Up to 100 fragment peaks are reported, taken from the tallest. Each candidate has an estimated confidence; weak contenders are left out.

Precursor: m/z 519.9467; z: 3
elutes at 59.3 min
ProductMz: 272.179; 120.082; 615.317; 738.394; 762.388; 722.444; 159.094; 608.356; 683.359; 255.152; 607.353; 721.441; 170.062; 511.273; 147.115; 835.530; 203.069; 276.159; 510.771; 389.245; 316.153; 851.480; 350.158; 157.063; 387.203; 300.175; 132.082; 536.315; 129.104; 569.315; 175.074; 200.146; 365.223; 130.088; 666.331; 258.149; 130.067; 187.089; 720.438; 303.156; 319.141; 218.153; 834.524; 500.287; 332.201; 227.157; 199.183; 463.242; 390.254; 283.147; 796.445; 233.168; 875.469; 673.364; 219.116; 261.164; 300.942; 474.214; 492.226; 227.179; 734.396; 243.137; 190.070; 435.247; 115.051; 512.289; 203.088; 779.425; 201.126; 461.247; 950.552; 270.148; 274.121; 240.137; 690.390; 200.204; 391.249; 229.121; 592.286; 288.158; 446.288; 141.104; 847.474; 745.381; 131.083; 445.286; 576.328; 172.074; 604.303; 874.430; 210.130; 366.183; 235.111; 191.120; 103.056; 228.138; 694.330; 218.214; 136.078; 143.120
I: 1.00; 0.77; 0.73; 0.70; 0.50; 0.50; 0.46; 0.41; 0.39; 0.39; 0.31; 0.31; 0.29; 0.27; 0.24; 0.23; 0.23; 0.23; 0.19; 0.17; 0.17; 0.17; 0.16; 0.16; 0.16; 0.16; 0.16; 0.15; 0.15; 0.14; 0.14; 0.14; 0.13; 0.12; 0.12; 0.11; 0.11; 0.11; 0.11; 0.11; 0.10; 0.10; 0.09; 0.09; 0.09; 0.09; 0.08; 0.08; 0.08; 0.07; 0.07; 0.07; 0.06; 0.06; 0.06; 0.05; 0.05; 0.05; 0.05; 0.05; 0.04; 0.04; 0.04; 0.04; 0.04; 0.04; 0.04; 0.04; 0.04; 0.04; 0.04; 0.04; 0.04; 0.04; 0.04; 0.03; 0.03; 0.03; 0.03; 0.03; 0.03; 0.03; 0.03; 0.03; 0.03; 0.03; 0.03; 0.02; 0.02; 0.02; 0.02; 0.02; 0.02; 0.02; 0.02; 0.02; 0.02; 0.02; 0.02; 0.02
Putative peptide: RTEIDFLNGFFAK
Reliability: 0.99
Mods: none; Monoisotopic mass: 1556.7987 Da; Bond coverage: 10 of 12; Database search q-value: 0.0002; Observed mass: 1556.818 Da; Order not fixed by the main ion series: R1-E3
Interpreted peaks:
| m/z | ion |
|---|---|
| 120.082 | imm(F) |
| 129.104 | y1-H2O |
| 130.088 | y1-NH3 |
| 147.115 | y1 |
| 201.126 | y2-NH3 |
| 218.153 | y2 |
| 365.223 | y3 |
| 366.183 | int FFA |
| 387.203 | b3 |
| 500.287 | b4 |
| 512.289 | y4 |
| 569.315 | y5 |
| 615.317 | b5 |
| 666.331 | y6-NH3 |
| 683.359 | y6 |
| 734.396 | a6 |
| 762.388 | b6 |
| 779.425 | y7-NH3 |
| 796.445 | y7 |
| 847.474 | a7 |
| 875.469 | b7 |
Another precursor seems to contribute: WIMAFLEK [z=2] - y2 276.159, b2 300.175, y3 389.245, y4 536.315, y5 607.353, y6 738.394, y7 851.480

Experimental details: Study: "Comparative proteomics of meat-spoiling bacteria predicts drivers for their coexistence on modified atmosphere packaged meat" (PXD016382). Digestion of the proteins employed trypsin. Mass spectrometer Q Exactive HF-X, fragmentation HCD.